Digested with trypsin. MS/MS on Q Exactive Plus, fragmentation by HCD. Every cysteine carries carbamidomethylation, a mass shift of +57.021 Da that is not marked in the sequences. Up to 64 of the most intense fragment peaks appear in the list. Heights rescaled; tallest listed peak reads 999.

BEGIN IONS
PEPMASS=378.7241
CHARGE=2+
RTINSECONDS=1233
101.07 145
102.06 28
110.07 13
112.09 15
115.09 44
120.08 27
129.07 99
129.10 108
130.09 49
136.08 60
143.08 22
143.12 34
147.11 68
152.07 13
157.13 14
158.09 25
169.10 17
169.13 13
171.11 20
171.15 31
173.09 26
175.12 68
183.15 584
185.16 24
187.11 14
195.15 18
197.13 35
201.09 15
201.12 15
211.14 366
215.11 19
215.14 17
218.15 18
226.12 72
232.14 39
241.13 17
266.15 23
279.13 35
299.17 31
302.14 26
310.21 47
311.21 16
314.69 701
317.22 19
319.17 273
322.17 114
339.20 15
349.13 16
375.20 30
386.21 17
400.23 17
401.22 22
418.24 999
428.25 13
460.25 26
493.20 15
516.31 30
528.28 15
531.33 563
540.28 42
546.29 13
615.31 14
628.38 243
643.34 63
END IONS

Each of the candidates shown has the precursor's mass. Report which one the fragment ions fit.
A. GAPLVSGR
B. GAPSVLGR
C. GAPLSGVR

A
Counting the matched b and y ions gives 10 for A, 7 for B and 8 for C.

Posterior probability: 0.90
Peak assignments:
101.07	a2
112.09	R-NH3 immonium
129.07	b2
158.09	y1-NH3
169.10	internal AP
175.12	y1
183.15	internal PL-CO
187.11	internal VS
211.14	internal PL
215.11	y2-NH3
226.12	b3
232.14	y2
302.14	y3-NH3
310.21	internal PLV
311.21	a4
314.69	y6^2
319.17	y3
339.20	b4
400.23	y4-H2O
401.22	y4-NH3
418.24	y4
531.33	y5
628.38	y6